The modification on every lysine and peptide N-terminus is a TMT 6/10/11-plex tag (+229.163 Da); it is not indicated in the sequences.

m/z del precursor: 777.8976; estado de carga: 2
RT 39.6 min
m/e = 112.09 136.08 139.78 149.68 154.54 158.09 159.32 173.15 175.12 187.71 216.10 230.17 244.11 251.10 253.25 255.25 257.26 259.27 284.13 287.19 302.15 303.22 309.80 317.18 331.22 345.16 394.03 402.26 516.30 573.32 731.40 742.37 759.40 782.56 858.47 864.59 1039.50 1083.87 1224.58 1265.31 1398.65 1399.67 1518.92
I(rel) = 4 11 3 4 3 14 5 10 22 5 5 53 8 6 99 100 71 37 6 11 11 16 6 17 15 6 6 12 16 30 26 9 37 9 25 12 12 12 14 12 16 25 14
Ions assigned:
- 175.12: y1
- 1039.50: y9
- 1224.58: y11
- 331.22: b1
- 402.26: b2
- 516.30: b3
- 573.32: b4
- 759.40: b5
- 858.47: b6
- 158.09: y1-NH3
- 302.15: y3-NH3
- 742.37: b5-NH3
- 303.22: a1
- 731.40: a5
- 112.09: imm(R-NH3)
- 136.08: imm(Y)
- 230.17: tag ion
Best match: TANGWVQSYGSR (99%)
PTMs: only the fixed ones
Calculated monoisotopic mass: 1553.7789 Da
Matched intensity: 39%
Order taken from the database: Q7-S11

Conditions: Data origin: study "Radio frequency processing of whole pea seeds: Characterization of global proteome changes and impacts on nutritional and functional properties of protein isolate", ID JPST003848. Derived from Lathyrus oleraceus subsp. oleraceus. The sample: material: seed protein isolate. The proteins had been digested by trypsin. What were the spectra measured on? Q Exactive.